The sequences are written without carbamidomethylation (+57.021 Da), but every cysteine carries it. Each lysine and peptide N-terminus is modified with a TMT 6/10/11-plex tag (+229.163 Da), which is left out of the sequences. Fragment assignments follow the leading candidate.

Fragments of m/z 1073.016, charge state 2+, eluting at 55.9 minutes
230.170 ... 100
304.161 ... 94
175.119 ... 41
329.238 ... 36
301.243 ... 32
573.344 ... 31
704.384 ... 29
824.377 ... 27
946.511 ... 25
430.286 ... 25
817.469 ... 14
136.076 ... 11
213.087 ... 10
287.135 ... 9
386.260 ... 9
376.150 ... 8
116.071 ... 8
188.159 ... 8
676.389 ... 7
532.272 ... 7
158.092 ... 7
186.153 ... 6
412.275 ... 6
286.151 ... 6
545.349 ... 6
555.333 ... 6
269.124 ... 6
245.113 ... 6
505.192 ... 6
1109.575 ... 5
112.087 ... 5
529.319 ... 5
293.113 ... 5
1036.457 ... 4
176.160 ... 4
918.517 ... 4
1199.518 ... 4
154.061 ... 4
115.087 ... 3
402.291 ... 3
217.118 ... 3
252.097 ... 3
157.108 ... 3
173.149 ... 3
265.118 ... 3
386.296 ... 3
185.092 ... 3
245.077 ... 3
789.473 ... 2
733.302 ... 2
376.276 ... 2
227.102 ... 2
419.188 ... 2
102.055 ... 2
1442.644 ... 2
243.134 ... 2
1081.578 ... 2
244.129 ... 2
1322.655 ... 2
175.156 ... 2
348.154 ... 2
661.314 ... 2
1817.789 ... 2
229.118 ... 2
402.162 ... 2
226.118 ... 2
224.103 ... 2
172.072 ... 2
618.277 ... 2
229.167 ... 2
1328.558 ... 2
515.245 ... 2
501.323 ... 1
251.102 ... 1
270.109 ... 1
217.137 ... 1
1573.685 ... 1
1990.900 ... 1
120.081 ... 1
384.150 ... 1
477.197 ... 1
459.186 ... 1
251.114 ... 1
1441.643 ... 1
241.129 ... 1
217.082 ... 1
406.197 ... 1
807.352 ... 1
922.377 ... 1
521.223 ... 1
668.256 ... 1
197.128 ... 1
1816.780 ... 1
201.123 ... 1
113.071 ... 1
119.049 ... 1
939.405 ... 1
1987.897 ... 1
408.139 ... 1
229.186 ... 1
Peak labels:
y1+ +R 175.119
y2+ +E 304.161
y3+ +D 419.188
y4+ +L 532.272
y5+ +E 661.314
y6+ +Y 824.377
y7+ +D 939.405
y8+ +P 1036.457
y9+ +Y 1199.518
y10+ +E 1328.558
y11+ +L 1441.643
y14+ +TE[Methyl]M 1816.780
b1+ +V 329.238
b2+ +T 430.286
b3+ +E[Methyl] 573.344
b4+ +M 704.384
b5+ +L 817.469
b6+ +E 946.511
b7+ +Y 1109.575
y1-H2O+ 157.108
y1-NH3+ 158.092
y2-H2O+ 286.151
y2-NH3+ 287.135
y3-NH3+ 402.162
y4-NH3+ 515.245
y6-NH3+ 807.352
y7-NH3+ 922.377
b2-H2O+ 412.275
b3-H2O+ 555.333
a1+ 301.243
a2+ 402.291
a3+ 545.349
a4+ 676.389
a5+ 789.473
a6+ 918.517
a7+ 1081.578
PD-CO internal 185.092
LD-CO internal 201.123
PD internal 213.087
DE-CO internal 217.082
TE[Methyl]-CO internal 217.118
TE[Methyl]-H2O internal 227.102
LD internal 229.118
LE internal 243.134
DE internal 245.077
TE[Methyl] internal 245.113
EY-CO internal 265.118
EY internal 293.113
TE[Methyl]M internal 376.150
LEY internal 406.197
DYE internal 408.139
EYPD internal 505.192
DYEL internal 521.223
PDYEL internal 618.277
PDYELD internal 733.302
Imm-E 102.055
Imm-R-NH3 112.087
Imm-Y 136.076
intact tag 230.170
y11+ isotope 1442.644
y14+ isotope 1817.789
Possible peptides:
- VTE[Methyl]MLEYPDYELDER, probability 90%
Mods: methylation on E3 | Formula: C92[13C]4H146N19[15N]O33S | Calculated mass: 2144.0186 Da | Share of listed intensity explained: 86% | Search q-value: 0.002 | Source protein: Titin (Ttn, A2ASS6) | Protein's organism: Mus musculus | Measured neutral mass: 2144.017 Da | Order not shown by the fragments: none

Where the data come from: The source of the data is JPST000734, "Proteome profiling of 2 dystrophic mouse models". Source organism: Mus musculus. Enzymatic digestion was performed using trypsin. Mass spectrometer: Q Exactive. Fragmentation method: HCD.